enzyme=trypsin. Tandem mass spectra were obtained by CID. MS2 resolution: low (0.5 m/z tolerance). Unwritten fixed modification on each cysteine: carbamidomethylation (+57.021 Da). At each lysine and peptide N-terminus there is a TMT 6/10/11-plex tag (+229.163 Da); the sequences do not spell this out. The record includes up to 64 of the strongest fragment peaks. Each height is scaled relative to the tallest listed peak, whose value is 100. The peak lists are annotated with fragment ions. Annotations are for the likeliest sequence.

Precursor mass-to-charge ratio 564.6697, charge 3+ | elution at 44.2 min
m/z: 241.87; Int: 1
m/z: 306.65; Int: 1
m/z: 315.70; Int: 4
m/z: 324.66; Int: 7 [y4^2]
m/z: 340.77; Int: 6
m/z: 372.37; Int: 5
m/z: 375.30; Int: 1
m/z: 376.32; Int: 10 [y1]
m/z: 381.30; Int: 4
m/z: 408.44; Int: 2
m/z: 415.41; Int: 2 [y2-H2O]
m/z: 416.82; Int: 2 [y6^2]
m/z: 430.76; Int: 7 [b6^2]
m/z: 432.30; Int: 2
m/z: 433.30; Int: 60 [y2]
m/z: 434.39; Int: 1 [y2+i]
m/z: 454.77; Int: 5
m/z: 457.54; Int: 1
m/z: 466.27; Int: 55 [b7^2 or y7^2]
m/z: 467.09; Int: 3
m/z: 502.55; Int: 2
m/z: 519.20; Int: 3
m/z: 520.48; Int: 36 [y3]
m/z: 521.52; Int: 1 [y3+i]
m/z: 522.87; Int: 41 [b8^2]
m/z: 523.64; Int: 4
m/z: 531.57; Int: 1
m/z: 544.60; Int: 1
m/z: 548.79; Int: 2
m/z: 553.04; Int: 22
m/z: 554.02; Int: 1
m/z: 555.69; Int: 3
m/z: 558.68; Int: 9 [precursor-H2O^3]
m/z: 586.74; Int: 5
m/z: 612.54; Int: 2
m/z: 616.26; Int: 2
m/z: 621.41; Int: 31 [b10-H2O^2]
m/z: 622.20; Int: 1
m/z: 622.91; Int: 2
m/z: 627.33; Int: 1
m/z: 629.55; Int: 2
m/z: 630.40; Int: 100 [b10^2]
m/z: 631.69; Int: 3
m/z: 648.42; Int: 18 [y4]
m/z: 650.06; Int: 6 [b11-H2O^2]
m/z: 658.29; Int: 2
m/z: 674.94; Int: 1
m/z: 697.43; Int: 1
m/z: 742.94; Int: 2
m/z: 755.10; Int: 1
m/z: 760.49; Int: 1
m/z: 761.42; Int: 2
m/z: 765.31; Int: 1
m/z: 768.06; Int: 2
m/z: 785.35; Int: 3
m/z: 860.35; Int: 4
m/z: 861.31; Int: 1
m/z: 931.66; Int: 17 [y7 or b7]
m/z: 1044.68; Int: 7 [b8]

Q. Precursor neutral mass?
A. It comes to 1690.987 Da, via (m/z − 1.00728) × 3.

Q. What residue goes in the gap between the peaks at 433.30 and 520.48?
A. Subtraction gives 87.18, which matches the residue mass of serine (S) (87.03).

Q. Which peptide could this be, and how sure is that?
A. STITEVALQSGK (confidence 0.99)

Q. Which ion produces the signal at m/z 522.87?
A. m/z 522.87 = b8^2; the first 8 residues (STITEVAL), charge 2+.

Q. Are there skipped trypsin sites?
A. It has none.